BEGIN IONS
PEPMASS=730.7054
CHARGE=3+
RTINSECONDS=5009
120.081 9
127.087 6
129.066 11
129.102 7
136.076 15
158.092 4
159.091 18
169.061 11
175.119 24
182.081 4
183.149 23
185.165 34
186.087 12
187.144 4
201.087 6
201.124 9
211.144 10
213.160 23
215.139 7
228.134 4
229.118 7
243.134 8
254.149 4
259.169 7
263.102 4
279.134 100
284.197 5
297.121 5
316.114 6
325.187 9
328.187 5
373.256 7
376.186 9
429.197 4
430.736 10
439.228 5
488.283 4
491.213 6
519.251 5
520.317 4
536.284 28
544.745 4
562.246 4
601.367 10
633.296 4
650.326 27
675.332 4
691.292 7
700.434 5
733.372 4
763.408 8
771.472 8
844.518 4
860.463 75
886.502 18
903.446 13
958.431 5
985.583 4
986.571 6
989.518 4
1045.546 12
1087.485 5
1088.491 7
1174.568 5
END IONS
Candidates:
1. VLAEDFLDIEGQPINPYTR (99%)
Modified residues: none
Molecular formula: C99H152N24O32
Mass error: -2.8 ppm
Explained intensity: 59%
Bond coverage: 11 of 18
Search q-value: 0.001
Protein match: Vacuolar proton pump subunit B (PTSG_07986, F2UGX4)
Residues: 126-144
Protein's organism: Salpingoeca rosetta
Annotated peaks:
ion	m/z
imm. F	120.081
imm. Y	136.076
y1-NH3	158.092
y1	175.119
internal PI-CO	183.149
a2	185.165
internal GQ	186.087
internal AE	201.087
internal LD-CO	201.124
internal PI	211.144
b2	213.160
internal IE-CO	215.139
internal IN	228.134
internal LD	229.118
internal IE	243.134
internal DF	263.102
b3	284.197
internal AED	316.114
internal PIN	325.187
internal DFL	376.186
internal LAED	429.197
y7 2+	430.736
y3	439.228
internal DFLD	491.213
y4-NH3	519.251
y4	536.284
y5-NH3	633.296
y5	650.326
b6	675.332
y6	763.408
y7	860.463
b8	903.446
y9	1045.546

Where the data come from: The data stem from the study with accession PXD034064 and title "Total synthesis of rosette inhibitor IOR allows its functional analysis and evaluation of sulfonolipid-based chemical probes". Proteolytic enzyme: trypsin.